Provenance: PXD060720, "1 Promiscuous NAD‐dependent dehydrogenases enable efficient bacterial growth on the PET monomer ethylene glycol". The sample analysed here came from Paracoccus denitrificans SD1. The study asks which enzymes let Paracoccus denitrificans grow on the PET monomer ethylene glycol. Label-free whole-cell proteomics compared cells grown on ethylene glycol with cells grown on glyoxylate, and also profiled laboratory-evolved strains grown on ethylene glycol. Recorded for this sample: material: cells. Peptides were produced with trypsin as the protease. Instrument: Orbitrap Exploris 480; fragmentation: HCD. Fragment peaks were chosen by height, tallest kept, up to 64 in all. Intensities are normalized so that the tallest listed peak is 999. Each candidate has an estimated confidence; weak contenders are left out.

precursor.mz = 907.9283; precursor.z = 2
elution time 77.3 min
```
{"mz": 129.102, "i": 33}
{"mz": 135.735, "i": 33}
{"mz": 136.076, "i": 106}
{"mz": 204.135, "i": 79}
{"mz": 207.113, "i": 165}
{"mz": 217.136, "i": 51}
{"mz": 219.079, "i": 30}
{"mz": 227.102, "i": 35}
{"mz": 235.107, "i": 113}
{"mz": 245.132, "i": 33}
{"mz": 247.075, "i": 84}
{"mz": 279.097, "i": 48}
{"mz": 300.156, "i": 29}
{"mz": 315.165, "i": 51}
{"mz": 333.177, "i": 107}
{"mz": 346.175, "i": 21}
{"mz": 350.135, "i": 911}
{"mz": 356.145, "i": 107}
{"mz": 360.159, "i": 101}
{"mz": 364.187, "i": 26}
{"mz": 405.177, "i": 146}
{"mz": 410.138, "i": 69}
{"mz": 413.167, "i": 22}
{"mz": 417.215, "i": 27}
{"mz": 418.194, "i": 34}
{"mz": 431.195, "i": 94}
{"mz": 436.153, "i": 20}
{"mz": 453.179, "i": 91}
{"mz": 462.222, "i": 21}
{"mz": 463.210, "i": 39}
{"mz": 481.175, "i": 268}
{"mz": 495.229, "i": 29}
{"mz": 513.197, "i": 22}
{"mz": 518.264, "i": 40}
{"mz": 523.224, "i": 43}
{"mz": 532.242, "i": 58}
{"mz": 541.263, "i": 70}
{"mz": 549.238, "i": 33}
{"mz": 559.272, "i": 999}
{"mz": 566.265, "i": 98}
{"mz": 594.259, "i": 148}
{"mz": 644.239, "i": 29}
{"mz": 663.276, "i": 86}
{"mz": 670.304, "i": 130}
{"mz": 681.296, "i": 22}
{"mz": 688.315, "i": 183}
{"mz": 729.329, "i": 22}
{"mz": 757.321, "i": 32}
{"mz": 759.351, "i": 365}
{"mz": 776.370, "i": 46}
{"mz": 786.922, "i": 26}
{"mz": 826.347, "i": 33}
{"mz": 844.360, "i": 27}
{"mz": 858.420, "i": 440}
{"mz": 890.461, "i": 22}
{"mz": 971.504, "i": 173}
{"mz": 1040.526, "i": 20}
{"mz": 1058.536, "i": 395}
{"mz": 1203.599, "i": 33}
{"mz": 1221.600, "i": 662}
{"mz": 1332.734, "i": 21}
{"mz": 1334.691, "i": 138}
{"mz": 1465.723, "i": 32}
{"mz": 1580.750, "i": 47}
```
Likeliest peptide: AYDMIYSIVAEPEEGK (prob. 99%)
Formula: C81H123N17O28S; Calculated mass: 1813.8444 Da; Precursor error: -1.3 ppm; Intensity explained: 89%; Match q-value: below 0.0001; Precursor neutral mass: 1813.842 Da
Peaks accounted for:
mz,ion
129.102,y(1)-H2O
136.076,Imm-Y
204.135,y(2)
207.113,a(2)
217.136,internal-MI-CO
219.079,internal-DM-CO
227.102,internal-EP
235.107,b(2)
245.132,internal-MI
247.075,internal-DM
279.097,internal-YD
300.156,internal-VAE
315.165,y(3)-H2O
333.177,y(3)
346.175,internal-IYS-H2O
350.135,b(3)
356.145,internal-EPE
360.159,internal-DMI
364.187,internal-IYS
410.138,internal-YDM
413.167,internal-PEEG
453.179,a(4)
462.222,y(4)
481.175,b(4)
495.229,internal-MIYS
523.224,internal-YDMI
541.263,y(5)-H2O
559.272,y(5)
566.265,a(5)
594.259,b(5)
670.304,y(6)-H2O
688.315,y(6)
729.329,a(6)
757.321,b(6)
759.351,y(7)
826.347,b(7)-H2O
844.360,b(7)
858.420,y(8)
971.504,y(9)
1040.526,y(10)-H2O
1058.536,y(10)
1203.599,y(11)-H2O
1221.600,y(11)
1334.691,y(12)
1465.723,y(13)
1580.750,y(14)